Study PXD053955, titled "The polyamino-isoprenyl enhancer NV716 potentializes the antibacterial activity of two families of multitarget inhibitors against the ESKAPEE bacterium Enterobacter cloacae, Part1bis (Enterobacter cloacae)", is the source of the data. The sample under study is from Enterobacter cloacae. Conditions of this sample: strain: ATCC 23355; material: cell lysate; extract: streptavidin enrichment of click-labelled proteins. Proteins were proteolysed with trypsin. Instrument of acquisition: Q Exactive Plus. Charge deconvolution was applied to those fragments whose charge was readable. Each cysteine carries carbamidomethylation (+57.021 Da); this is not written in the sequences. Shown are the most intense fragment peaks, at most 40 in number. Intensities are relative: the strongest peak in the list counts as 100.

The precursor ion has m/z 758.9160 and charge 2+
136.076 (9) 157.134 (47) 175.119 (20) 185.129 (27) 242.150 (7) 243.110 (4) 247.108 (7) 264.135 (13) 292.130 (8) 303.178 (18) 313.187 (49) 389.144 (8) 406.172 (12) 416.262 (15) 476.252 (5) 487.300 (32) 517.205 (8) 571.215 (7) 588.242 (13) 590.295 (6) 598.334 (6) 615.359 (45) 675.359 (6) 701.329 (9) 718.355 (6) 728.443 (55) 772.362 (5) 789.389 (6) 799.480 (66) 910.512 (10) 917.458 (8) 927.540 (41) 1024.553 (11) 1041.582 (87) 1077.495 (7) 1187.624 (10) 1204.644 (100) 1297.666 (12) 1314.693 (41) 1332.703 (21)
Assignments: 175.119 = y1 +R | 303.178 = y2 +Q | 416.262 = y3 +L | 487.300 = y4 +A | 615.359 = y5 +Q | 728.443 = y6 +L | 799.480 = y7 +A | 927.540 = y8 +Q | 1041.582 = y9 +N | 1204.644 = y10 +Y | 1332.703 = y11 +Q | 185.129 = b2 +AI | 313.187 = b3 +Q | 476.252 = b4 +Y | 590.295 = b5 +N | 718.355 = b6 +Q | 789.389 = b7 +A | 598.334 = y5-NH3 | 910.512 = y8-NH3 | 1024.553 = y9-NH3 | 1187.624 = y10-NH3 | 701.329 = b6-NH3 | 772.362 = b7-NH3 | 157.134 = a2 | 242.150 = internal IQ | 243.110 = internal NQ | 264.135 = internal QY-CO | 292.130 = internal QY | 406.172 = internal QYN | 136.076 = imm(Y)
Match: AIQYNQALQALQR - 0.99
Formula: C66H109N21O20
Measured neutral mass: 1515.817 Da
Stretches of unproven order: A1-I2